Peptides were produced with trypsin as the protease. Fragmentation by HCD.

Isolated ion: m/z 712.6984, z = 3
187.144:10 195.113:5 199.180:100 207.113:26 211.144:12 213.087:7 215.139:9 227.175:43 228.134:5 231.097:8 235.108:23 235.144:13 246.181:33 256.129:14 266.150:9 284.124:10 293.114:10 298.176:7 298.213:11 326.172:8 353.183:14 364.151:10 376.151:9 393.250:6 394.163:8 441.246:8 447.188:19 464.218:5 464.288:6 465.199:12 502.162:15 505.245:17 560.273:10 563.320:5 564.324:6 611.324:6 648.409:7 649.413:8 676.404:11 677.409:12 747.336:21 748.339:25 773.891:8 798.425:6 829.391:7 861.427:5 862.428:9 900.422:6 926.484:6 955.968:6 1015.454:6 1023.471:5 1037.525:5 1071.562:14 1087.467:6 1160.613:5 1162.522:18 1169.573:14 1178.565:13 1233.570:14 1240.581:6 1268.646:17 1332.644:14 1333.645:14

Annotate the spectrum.
246.181 y2+, 393.250 y3+, 464.288 y4+, 611.324 y5+, 862.428 y7+, 1233.570 y10+, 1332.644 y11+, 773.891 y13++, 227.175 b2+, 298.213 b3+, 798.425 y7-CH4SO+, 926.484 y8-CH4SO+, 1169.573 y10-CH4SO+, 1268.646 y11-CH4SO+, 199.180 a2+, 364.151 internal AYE, 376.151 internal YET-H2O, 394.163 internal YET, 465.199 internal AYET, 1333.645 y11+ iso1

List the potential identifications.
LIAYETIVDQQNHM[+15.9949]AFVK
Match probability: 99%
Runners-up: -
Another precursor seems to contribute: YVFDATGYGFER [z=2] - 829.391 y7+, 900.422 y8+, 1015.454 y9+, 1162.522 y10+